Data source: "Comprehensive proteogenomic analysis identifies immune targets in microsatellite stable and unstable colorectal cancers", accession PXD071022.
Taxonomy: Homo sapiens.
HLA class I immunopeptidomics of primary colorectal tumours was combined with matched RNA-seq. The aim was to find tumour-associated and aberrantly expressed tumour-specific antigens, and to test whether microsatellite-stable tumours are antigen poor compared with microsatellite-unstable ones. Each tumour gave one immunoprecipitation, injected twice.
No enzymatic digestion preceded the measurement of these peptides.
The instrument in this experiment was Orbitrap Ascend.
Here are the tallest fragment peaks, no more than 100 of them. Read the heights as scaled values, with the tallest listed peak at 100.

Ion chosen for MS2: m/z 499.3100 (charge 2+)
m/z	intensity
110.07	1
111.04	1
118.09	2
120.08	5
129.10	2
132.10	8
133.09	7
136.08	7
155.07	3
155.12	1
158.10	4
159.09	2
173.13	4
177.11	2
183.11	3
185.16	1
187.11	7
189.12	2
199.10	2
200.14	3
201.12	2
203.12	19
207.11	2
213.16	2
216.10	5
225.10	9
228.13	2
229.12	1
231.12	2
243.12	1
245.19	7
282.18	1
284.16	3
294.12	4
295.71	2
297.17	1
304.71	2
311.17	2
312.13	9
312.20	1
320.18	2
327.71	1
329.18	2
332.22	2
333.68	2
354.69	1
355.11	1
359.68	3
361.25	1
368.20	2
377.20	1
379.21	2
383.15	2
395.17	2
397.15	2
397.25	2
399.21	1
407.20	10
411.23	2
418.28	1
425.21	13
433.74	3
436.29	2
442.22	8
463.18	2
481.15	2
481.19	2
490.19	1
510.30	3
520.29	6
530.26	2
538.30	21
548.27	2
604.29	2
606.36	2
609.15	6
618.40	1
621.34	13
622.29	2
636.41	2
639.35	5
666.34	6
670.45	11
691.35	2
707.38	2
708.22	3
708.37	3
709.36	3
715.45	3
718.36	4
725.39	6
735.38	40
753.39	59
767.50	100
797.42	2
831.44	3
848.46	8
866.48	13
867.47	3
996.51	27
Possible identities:
- MVPPKISLL: 98%
Chemical formula: C47H84N10O11S | Monoisotopic mass: 996.6042 Da | Intensity explained: 26% | Taxon: Homo sapiens | Observed mass: 996.605 Da | Residues whose order the peaks leave open: M1-V2, P4-I6
Annotation:
y1	132.10
a2	203.12
b2	231.12
y2	245.19
y3	332.22
int PPKI	436.29
int PPKISL	636.41
y6	670.45
y7	767.50
Likely interfering peptide: SHSIITNLL (2+), giving b2 225.10, b3 312.13, b4 425.21, b5 538.30, b6 639.35, b7 753.39, b8 866.48